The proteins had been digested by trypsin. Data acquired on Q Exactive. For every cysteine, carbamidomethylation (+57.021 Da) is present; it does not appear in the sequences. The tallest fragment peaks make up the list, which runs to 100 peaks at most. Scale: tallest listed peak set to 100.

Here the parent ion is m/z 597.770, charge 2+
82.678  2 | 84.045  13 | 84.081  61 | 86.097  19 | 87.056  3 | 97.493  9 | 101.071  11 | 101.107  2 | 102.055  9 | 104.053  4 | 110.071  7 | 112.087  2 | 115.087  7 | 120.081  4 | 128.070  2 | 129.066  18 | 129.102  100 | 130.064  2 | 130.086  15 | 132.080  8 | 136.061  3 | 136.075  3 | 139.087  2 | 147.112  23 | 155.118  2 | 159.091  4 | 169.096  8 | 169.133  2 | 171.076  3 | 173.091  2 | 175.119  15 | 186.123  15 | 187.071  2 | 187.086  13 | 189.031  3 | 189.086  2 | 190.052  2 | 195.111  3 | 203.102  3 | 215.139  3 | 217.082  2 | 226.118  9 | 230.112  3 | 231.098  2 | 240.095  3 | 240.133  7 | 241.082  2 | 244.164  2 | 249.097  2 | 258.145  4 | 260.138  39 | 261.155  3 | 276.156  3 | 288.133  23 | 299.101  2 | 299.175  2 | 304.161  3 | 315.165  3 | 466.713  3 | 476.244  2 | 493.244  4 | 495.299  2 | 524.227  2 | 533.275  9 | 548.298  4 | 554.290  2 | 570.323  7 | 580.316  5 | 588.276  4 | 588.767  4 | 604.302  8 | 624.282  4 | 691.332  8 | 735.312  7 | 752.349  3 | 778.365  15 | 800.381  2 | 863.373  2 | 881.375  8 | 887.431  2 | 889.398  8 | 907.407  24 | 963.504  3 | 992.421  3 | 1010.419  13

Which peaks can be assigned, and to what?
  147.11 y1 +K
  261.16 y2 +N
  476.24 y4 +TN
  604.30 y6 +GA
  691.33 y7 +S
  778.37 y8 +S
  907.41 y9 +E
  288.13 b2 +TW
  129.10 y1-H2O
  130.09 y1-NH3
  889.40 y9-H2O
  260.14 a2
  588.77 prec-H2O²⁺
  230.11 internal GAT
  84.05 imm(E-H2O)
  84.08 imm(K-NH3)
  87.06 imm(N)
  101.11 imm(K)
  102.06 imm(E)
  159.09 imm(W)

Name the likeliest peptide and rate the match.
1. TWESSGATNNK	0.90

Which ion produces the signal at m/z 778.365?
m/z 778.365 represents y8, namely the last 8 residues (SSGATNNK), charge 1+.

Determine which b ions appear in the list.
b2.

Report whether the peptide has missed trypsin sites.
There are none.